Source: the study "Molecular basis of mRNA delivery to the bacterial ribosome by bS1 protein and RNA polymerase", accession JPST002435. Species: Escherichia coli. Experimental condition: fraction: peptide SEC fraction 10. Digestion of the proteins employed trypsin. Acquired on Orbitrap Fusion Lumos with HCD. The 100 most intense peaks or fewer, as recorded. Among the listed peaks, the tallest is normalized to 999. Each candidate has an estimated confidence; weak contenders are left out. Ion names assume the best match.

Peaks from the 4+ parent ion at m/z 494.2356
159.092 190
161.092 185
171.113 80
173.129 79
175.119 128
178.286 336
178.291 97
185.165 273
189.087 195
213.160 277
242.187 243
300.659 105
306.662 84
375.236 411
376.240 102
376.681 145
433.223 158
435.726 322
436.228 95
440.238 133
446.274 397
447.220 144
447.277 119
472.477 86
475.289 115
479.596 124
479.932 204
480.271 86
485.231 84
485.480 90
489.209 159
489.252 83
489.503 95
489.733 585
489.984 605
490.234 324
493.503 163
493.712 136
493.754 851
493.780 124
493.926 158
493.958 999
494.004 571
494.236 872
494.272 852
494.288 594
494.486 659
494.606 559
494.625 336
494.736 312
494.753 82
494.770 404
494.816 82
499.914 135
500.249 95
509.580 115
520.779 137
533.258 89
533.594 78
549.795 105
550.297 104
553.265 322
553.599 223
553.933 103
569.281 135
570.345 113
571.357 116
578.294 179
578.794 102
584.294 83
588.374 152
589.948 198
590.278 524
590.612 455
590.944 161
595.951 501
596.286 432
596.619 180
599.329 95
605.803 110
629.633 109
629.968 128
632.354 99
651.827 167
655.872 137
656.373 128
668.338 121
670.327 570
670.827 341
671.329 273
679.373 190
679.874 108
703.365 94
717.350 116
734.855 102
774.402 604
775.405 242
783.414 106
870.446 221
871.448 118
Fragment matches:
175.12: y1
440.24: y3
569.28: y4
670.33: y5
783.41: y6
870.45: y7
435.73: y7^2
520.78: y9^2
578.29: y10^2
651.83: y11^2
717.35: y12^2
553.27: y14^3
595.95: y15^3
629.63: y16^3
472.48: y16^4
189.09: b2
161.09: a2
489.73: prec-18^4
489.98: prec-17^4
494.24: prec^4
436.23: y7^2 13C
490.23: prec-17^4 13C
494.49: prec^4 13C
494.74: prec^4 13C2
553.60: y14^3 13C
553.93: y14^3 13C2
578.79: y10^2 13C
596.29: y15^3 13C
596.62: y15^3 13C2
629.97: y16^3 13C
671.33: y5 13C
871.45: y7 13C
Interpretation: STQSHMFDGISLTEHQR (confidence 0.99)
Calculated monoisotopic mass: 1972.9061 Da | Precursor error: +3.6 ppm | Explained intensity: 36% | Backbone bonds with an ion: 13 of 16 | From protein: Periplasmic protein CpxP (cpxP, P0AE85) | Position in protein: 40-56 | Organism: Escherichia coli | Neutral mass: 1972.913 Da